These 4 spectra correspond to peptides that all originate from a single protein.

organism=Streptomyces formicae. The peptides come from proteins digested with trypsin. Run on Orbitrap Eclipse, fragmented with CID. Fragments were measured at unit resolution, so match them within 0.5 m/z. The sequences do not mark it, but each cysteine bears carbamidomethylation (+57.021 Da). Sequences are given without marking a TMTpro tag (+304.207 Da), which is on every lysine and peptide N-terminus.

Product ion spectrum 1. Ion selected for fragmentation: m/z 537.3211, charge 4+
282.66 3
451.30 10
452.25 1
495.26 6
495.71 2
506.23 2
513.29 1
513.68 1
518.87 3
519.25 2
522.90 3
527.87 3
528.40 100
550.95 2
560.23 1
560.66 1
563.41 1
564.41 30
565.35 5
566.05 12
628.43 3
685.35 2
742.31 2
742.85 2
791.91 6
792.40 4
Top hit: CKNPFNNVIK [99%]
Assigned peaks:
m/z 282.66: y2 2+
m/z 451.30: y1
m/z 452.25: y1 M+1
m/z 506.23: b3 2+
m/z 564.41: y2
m/z 565.35: y2 M+1
m/z 628.43: b5 2+
m/z 742.31: b7 2+
m/z 791.91: b8 2+

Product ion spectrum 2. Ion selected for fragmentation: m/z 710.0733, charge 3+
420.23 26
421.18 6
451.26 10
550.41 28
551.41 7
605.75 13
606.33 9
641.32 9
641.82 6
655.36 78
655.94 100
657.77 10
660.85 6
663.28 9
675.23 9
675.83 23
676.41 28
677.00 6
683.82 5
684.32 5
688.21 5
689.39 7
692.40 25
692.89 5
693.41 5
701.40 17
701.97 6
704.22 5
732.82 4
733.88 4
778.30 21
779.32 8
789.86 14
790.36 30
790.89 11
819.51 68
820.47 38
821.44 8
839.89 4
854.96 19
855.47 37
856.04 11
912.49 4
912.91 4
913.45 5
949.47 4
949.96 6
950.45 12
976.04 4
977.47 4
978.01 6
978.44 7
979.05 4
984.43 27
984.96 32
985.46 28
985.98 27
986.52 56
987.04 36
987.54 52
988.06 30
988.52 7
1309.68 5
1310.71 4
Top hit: DNEDKVPGDVK [99%]
Assigned peaks:
m/z 420.23: b1
m/z 421.18: b1 M+1
m/z 451.26: y1
m/z 550.41: y2
m/z 551.41: y2 M+1
m/z 605.75: b5 2+
m/z 655.36: b6 2+
m/z 663.28: b3
m/z 676.41: y7 2+
m/z 778.30: b4
m/z 779.32: b4 M+1
m/z 790.36: b9 2+
m/z 819.51: y5
m/z 820.47: y5 M+1
m/z 855.47: y10 2+
m/z 1309.68: b6
m/z 1310.71: b6 M+1

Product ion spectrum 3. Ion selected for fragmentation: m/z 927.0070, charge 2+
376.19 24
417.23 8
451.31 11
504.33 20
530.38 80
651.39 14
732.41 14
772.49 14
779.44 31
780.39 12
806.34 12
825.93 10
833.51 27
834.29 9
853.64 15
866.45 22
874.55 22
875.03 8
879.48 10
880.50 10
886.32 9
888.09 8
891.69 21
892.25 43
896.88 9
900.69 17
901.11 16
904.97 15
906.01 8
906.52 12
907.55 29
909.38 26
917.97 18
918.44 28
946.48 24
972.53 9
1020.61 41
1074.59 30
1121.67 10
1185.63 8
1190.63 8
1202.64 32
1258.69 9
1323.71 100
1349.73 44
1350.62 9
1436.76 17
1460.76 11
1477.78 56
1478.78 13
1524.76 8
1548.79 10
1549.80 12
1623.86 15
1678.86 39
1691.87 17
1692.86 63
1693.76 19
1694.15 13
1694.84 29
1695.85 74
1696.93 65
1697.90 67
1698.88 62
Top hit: AQFQQLTSDLLER [99%]
Assigned peaks:
m/z 376.19: b1
m/z 417.23: y3
m/z 504.33: b2
m/z 530.38: y4
m/z 651.39: b3
m/z 732.41: y6
m/z 779.44: b4
m/z 780.39: b4 M+1
m/z 833.51: y7
m/z 879.48: a5
m/z 907.55: b5
m/z 917.97: precursor-H2O 2+
m/z 946.48: y8
m/z 1020.61: b6
m/z 1074.59: y9
m/z 1121.67: b7
m/z 1185.63: y10-NH3
m/z 1190.63: b8-H2O
m/z 1202.64: y10
m/z 1323.71: b9
m/z 1349.73: y11
m/z 1350.62: y11 M+1
m/z 1436.76: b10
m/z 1460.76: y12-NH3
m/z 1477.78: y12
m/z 1478.78: y12 M+1
m/z 1549.80: b11
m/z 1678.86: b12

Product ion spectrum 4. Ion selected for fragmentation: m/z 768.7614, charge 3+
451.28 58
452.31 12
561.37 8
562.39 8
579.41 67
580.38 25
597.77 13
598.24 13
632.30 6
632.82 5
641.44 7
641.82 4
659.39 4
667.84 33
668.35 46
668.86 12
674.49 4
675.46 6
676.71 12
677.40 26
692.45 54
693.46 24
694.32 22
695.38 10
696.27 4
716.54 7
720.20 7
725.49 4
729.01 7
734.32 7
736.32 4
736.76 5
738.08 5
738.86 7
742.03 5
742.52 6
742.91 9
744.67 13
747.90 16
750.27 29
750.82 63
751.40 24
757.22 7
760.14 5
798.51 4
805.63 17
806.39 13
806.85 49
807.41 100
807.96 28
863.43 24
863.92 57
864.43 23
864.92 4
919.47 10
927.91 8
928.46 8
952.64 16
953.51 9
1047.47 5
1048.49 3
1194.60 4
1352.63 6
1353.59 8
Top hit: QFNPQQM(+15.99)SAFILQK [99%]
Assigned peaks:
m/z 451.28: y1
m/z 452.31: y1 M+1
m/z 561.37: y2-H2O
m/z 579.41: y2
m/z 597.77: b7 2+
m/z 632.30: b8-H2O 2+
m/z 641.44: b8 2+
m/z 667.84: b9-H2O 2+
m/z 674.49: y3-H2O
m/z 675.46: y3-NH3
m/z 676.71: b9 2+
m/z 692.45: y3
m/z 750.82: b10 2+
m/z 805.63: y4
m/z 806.85: b11 2+
m/z 863.92: b12 2+
m/z 919.47: b5
m/z 952.64: y5
m/z 953.51: y5 M+1
m/z 1047.47: b6
m/z 1048.49: b6 M+1
m/z 1194.60: b7
m/z 1352.63: b9

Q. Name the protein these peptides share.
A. Chaperone protein DnaK (dnaK, A0A291QBS4).

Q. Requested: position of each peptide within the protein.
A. QFNPQQMSAFILQK (85-98), AQFQQLTSDLLER (273-285), CKNPFNNVIK (286-295), DNEDKVPGDVK (523-533).

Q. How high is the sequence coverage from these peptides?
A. 48 out of 624 residues (8%).